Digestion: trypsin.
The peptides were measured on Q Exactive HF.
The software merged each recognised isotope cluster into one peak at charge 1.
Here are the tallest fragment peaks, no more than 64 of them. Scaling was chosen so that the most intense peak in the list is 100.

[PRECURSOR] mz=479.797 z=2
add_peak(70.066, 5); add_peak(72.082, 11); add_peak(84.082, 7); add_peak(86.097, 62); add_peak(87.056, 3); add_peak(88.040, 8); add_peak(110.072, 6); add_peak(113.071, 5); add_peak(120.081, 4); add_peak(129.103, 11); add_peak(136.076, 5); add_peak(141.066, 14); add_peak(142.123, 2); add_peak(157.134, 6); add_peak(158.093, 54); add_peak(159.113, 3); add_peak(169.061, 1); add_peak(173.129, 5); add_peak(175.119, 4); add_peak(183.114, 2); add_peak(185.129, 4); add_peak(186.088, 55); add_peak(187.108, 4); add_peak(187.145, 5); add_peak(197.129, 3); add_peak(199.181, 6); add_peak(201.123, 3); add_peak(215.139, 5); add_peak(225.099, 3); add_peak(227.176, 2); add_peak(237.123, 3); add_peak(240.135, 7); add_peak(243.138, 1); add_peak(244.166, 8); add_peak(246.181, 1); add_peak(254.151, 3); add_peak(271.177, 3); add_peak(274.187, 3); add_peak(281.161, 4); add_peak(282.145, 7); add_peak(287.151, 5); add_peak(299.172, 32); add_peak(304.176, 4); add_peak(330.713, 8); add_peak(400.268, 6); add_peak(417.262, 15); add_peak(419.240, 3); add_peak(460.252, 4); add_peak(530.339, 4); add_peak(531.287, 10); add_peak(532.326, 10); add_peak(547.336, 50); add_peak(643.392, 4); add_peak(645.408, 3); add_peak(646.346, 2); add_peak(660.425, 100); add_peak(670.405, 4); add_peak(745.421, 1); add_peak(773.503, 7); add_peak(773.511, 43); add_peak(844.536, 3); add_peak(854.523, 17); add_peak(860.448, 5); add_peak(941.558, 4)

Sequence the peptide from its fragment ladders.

The precursor appears at m/z 479.797 with charge 2+; its neutral mass is 957.579 Da.

Starting from water plus a proton (19.018), the y series reads from the C-terminus:
y2 244.166: +225.148 = maybe K + P; order not shown
y3 400.268: +156.102 = R
y4 547.336: +147.068 = F
y5 660.425: +113.089 = L/I
y6 773.503: +113.078 = L/I
y7 844.536: +71.033 = A
Remainder from the last y ion to MH+: 114.05 = N

b fragments, read from the N-terminus, starting with one proton (1.007):
b2 186.088: +185.081 = maybe A + N, or G + Q; order not shown
b3 299.172: +113.084 = L/I

What the steps support is NALLFR<225.148>; they leave the rest open. Any L could be I.

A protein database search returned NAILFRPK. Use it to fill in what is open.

225.148 = PK (calculated 225.148)
Peptide mass: 957.576 Da (calculated).

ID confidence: almost certain, 99%
Marked peaks: 660.425 y5, 86.097 Imm-L/I, 186.088 b2, 158.093 a2, 547.336 y4, 299.172 b3, 417.262 internal LFR, 129.103 y1-H2O, 244.166 y2, 330.713 y5²⁺, 282.145 b3-NH3, 84.082 Imm-K-NH3, 773.503 y6, 400.268 y3, 199.181 internal IL-CO, 157.134 internal AI-CO, 70.066 Imm-P, 304.176 internal FR, 185.129 internal AI, 120.081 Imm-F, 643.392 y5-NH3, 281.161 b3-H2O, 87.056 a1, 271.177 a3, 844.536 y7, 227.176 internal IL, 169.061 b2-NH3